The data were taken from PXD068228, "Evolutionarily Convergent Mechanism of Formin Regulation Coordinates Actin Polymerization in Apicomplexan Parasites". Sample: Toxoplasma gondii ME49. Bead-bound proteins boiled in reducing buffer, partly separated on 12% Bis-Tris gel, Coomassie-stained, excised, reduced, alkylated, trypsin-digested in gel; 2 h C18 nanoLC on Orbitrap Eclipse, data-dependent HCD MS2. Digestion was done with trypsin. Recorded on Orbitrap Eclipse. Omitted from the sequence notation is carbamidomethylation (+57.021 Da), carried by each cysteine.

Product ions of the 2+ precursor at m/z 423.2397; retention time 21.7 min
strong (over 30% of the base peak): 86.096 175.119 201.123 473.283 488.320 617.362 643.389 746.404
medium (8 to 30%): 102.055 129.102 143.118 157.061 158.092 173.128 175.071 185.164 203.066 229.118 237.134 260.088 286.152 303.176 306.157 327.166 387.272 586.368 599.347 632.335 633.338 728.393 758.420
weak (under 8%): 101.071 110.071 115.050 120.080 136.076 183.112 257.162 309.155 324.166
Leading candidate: VEETLVR [0.99]
Mass error: -0.7 ppm | Matched intensity: 51% | Taxon: Toxoplasma gondii | Residues whose order the peaks leave open: L5-V6
Fragment matches: 86.096 -> immonium L/I, 102.055 -> immonium E, 158.092 -> y1-NH3, 175.119 -> y1, 201.123 -> a2, 229.118 -> b2, 257.162 -> y2-NH3, 387.272 -> y3, 488.320 -> y4, 599.347 -> y5-H2O, 617.362 -> y5, 728.393 -> y6-H2O, 746.404 -> y6